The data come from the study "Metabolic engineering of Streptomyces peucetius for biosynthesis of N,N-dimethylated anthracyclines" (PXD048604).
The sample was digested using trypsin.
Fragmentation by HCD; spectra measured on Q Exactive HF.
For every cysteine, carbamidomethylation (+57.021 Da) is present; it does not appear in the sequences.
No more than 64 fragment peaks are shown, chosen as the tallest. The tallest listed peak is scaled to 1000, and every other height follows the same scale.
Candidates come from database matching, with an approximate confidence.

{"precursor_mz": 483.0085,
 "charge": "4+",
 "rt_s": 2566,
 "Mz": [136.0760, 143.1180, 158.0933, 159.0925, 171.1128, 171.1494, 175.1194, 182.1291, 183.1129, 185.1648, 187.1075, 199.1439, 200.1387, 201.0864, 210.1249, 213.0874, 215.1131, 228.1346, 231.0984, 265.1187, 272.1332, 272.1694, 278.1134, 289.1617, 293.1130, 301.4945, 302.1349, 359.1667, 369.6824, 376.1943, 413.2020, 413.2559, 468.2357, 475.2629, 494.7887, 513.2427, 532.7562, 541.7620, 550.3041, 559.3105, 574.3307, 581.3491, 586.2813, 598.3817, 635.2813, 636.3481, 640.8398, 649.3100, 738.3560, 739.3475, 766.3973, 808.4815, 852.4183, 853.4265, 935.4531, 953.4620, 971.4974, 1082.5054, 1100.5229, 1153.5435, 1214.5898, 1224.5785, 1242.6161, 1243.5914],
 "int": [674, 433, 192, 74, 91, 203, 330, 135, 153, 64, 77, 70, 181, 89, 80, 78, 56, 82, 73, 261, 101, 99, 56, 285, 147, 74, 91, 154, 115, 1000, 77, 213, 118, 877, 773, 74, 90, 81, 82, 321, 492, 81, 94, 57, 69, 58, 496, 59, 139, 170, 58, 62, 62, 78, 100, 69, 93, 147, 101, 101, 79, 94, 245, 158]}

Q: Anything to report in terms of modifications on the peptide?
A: No modifications to list.

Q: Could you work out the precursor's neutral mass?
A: (m/z − 1.00728) × 4 = 1928.005 Da.

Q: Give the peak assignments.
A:
y1 +R 175.1194
y3 +GG 289.1617
y4 +S 376.1943
y5 +V 475.2629
y6 +V 574.3307
b10 1100.5229
b11²⁺ +A 586.2813
y1-NH3 158.0933
y2-NH3 215.1131
y3-NH3 272.1332
y4-NH3 359.1667
b5-H2O 513.2427
b8-H2O 852.4183
b9-H2O 953.4620
b10-H2O 1082.5054
b10-H2O²⁺ 541.7620
b11-H2O 1153.5435
b12-H2O 1224.5785
int(VV-CO) 171.1494
int(VS) 187.1075
int(VV) 199.1439
int(EA) 201.0864
int(TE-H2O) 213.0874
int(TE) 231.0984
int(TEA) 302.1349

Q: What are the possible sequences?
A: ESTGRPELTEAAIVVSGGR
Posterior probability: 0.98

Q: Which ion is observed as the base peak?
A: m/z: 376.1943 | Ion: y4 | Description: the last 4 residues (SGGR), charge 1+

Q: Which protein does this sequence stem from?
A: Electron transfer flavoprotein subunit alpha/FixB family protein (OGH68_04225, A0ABY6I1B5), residues 190 to 208.

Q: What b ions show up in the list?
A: b10 and b11.

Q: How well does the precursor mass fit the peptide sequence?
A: Taking 483.0064 as the calculated m/z, the error equals +4.4 ppm.